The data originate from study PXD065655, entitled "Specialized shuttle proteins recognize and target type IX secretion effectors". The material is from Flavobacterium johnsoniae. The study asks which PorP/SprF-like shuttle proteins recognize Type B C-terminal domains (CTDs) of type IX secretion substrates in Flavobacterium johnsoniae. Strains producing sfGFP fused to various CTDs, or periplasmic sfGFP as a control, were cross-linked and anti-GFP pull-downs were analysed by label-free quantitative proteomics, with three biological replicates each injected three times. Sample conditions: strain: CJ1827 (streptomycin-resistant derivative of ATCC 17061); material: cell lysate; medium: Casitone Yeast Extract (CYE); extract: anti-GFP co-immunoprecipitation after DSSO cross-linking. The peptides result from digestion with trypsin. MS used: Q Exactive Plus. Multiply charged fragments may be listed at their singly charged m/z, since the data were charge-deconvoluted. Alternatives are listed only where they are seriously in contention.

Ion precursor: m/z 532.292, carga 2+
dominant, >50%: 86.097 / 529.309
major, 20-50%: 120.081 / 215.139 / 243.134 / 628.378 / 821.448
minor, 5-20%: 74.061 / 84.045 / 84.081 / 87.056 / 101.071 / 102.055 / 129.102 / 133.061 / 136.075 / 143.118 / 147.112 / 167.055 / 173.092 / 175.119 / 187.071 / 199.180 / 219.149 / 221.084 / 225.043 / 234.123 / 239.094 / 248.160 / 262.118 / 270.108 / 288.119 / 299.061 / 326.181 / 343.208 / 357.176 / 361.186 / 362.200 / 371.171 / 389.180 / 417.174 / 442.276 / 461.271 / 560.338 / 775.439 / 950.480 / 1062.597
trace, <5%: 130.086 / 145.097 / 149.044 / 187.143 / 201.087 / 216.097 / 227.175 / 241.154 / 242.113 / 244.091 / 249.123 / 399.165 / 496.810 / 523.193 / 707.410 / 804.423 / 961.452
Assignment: LENFVVNTK
Est. probability: 99%
Formula: C48H78N12O15
Calculated mass: 1062.5710 Da
Bonds covered: 8 of 8
Observed mass: 1062.569 Da
Assignments: 86.097 imm L/I, 215.139 a2, 120.081 imm F, 821.448 y7, 243.134 b2, 461.271 y4, 560.338 y5, 129.102 y1-H2O, 74.061 imm T, 102.055 imm E, 362.200 y3, 84.045 imm E-H2O, 87.056 imm N, 84.081 imm K-NH3, 357.176 b3, 361.186 int. NFV, 262.118 int. NF, 234.123 int. NF-CO, 147.112 y1, 248.160 y2, 950.480 y8, 707.410 y6, 804.423 y7-NH3, 216.097 int. NT, 244.091 int. EN, 130.086 y1-NH3